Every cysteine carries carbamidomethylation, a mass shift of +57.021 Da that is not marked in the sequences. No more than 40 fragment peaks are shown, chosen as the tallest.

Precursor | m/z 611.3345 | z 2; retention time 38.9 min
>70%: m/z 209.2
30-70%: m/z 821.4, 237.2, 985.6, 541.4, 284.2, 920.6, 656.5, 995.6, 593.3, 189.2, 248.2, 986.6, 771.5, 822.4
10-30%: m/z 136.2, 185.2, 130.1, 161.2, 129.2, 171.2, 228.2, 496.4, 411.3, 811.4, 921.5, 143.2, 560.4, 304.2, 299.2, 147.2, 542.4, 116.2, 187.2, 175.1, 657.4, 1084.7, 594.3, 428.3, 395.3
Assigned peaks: 175.1 [y1] | 428.3 [y4] | 541.4 [y5] | 656.5 [y6] | 771.5 [y7] | 985.6 [y9] | 1084.7 [y10] | 237.2 [b2] | 411.3 [y4-NH3] | 209.2 [a2] | 542.4 [y5 isotope] | 657.4 [y6 isotope] | 986.6 [y9 isotope]
Ranked matches: {"HVTIN[+0.9840]DLPVGR": "probable"}
Molecular formula: C53H88N16O17 | Calculated mass: 1220.6513 Da | Intensity explained: 40% | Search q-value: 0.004 | Species: Trypanosoma brucei | Observed mass: 1220.654 Da | Order not fixed by the main ion series: T3-I4, P8-G10

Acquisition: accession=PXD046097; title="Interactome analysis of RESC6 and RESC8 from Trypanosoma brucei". The sample was prepared from Trypanosoma brucei. Biotin labelling (100 µM, 20 min), mitochondrial isolation, streptavidin bead pulldown, SDS-aided on-bead precipitation and trypsin digestion; nano-LC on a 65 cm CSH C18 column, Orbitrap Fusion Lumos, DDA with HCD and ion trap MS2. Sample conditions: strain: procyclic form 29-13; material: mitochondrial extract; extract: streptavidin pulldown of biotinylated proteins; genotype: RESC6-TurboID, RESC14 RNAi. The protease used was trypsin. Mass spectrometer: Orbitrap Fusion Lumos. Fragmentation method: HCD. The fragment scans are low resolution (about ±0.5 m/z).